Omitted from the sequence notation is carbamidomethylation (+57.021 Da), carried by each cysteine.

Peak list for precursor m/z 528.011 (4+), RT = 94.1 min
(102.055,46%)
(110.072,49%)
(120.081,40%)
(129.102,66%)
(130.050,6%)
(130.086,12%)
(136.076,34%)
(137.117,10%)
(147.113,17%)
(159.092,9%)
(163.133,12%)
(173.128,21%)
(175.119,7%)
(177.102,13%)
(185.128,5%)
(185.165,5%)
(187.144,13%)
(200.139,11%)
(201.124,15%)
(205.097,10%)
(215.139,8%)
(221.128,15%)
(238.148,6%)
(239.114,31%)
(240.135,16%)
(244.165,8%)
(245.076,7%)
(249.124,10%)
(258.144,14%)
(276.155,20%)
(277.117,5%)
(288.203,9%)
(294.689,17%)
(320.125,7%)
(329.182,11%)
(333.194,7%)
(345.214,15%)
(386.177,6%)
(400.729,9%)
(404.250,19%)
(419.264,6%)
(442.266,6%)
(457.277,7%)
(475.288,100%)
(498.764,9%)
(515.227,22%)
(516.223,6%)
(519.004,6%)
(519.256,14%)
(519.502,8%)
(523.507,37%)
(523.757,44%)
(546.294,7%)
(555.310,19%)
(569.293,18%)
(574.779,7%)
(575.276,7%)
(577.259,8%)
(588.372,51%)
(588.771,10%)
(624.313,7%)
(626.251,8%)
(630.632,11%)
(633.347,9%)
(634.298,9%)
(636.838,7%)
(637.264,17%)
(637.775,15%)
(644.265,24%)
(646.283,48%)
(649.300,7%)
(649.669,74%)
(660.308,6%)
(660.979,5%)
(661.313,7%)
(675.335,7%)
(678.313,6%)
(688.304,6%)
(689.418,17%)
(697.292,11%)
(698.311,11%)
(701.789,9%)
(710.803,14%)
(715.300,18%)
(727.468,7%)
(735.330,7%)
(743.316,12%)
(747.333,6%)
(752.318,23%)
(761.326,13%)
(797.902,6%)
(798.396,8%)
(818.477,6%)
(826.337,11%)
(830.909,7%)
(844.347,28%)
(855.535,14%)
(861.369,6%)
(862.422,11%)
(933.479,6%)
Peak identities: 147.11 y(1) +K, 276.16 y(2) +E, 404.25 y(3) +K, 475.29 y(4) +A, 238.15 y(4)^2, 588.37 y(5) +L, 294.69 y(5)^2, 689.42 y(6) +T, 345.21 y(6)^2, 933.48 y(8) +DE, 569.29 y(10)^2 +GF, 633.35 y(11)^2 +K, 797.90 y(14)^2 +EAE, 862.42 y(15)^2 +E, 624.31 y(16)^3 +F, 239.11 b(2) +HT, 515.23 b(4) +FE, 644.27 b(5) +E, 715.30 b(6) +A, 844.35 b(7) +E, 588.77 b(10)^2 +KGF, 646.28 b(11)^2 +D, 710.80 b(12)^2 +E, 761.33 b(13)^2 +T, 129.10 y(1)-H2O, 130.09 y(1)-NH3, 258.14 y(2)-H2O, 457.28 y(4)-H2O, 400.73 y(7)-H2O^2, 626.25 b(5)-H2O, 697.29 b(6)-H2O, 826.34 b(7)-H2O, 637.78 b(11)-NH3^2, 752.32 b(13)-H2O^2, 523.51 p-H2O^4, 523.76 p-NH3^4, 177.10 internal GF-CO, 185.13 internal LA, 187.14 internal TL-CO, 200.14 internal AK, 205.10 internal GF, 215.14 internal TL, 221.13 internal TF-CO, 245.08 internal DE, 249.12 internal TF, 277.12 internal FE, 320.13 internal GFD, 329.18 internal AEK, 333.19 internal KGF, 442.27 internal LAKE, 102.06 imm. E, 110.07 imm. H, 120.08 imm. F
Candidate: HTFEEAEKGFDETLAKEK
How sure: almost certain
Alternative assignments: none
Molecular formula: C93H141N23O33
Intensity explained: 67%
Protein's organism: Homo sapiens
Measured neutral mass: 2108.015 Da
Order not shown by the fragments: H1-T2, G9-F10

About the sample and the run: Taxon: Homo sapiens. Conditions of this sample: material: prostate tissue, FFPE radical prostatectomy; extract: whole cell protein extract, FASP digest; method: super-SILAC spike-in, SAX fractionation, Q Exactive. Proteins were cut into peptides with trypsin. Peptides were fragmented with HCD.